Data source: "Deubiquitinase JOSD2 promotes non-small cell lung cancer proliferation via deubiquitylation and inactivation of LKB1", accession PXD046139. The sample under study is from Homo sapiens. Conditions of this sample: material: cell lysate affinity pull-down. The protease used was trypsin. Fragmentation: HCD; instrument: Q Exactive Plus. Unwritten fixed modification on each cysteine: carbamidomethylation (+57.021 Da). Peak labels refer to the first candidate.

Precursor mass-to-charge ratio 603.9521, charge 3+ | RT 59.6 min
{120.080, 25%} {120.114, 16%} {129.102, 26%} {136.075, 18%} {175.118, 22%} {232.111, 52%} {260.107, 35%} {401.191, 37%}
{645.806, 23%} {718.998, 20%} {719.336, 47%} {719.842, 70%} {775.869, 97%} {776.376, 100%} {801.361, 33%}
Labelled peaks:
  175.12 y1
  801.36 y7
  401.19 y7++
  645.81 y12++
  719.34 y13++
  775.87 y14++
  260.11 b2
  232.11 a2
  120.08 Imm-F
  719.84 y13++ M+1
  776.38 y14++ M+1
Proposed sequence: CVIFEIPGAPDDEAVR, carrying a sodium ion in place of a proton (+21.982 Da) at an undetermined site
Match probability: 0.40
Close rivals: n/a
Observed mass: 1808.834 Da